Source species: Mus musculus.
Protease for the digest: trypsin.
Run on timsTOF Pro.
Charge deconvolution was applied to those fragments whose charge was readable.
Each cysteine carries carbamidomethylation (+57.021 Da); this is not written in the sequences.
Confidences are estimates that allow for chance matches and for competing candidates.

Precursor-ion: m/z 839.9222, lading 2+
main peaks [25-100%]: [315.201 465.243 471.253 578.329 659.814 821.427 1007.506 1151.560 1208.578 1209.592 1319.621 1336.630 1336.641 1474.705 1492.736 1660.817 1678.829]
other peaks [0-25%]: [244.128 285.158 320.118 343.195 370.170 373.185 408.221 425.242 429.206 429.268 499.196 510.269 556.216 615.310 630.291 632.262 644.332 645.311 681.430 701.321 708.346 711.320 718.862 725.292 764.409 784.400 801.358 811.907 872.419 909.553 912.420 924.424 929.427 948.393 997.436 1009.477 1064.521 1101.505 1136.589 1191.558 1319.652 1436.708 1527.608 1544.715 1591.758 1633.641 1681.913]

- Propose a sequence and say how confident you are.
  SVGVQGSGWGWLGFNK (confidence 0.99)

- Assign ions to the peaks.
  408.22 y3; 465.24 y4; 578.33 y5; 764.41 y6; 821.43 y7; 1007.51 y8; 1064.52 y9; 1151.56 y10; 1208.58 y11; 1336.64 y12; 1492.74 y14; 244.13 b3; 343.20 b4; 471.25 b5; 615.31 b7; 1101.51 b11; 1191.56 y11-NH3; 1319.62 y12-NH3; 659.81 y12-H2O^2; 1474.71 y14-H2O; 510.27 b6-H2O; 315.20 a4; 1678.83 p

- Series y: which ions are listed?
  y3, y4, y5, y6, y7, y8, y9, y10, y11, y12 and y14.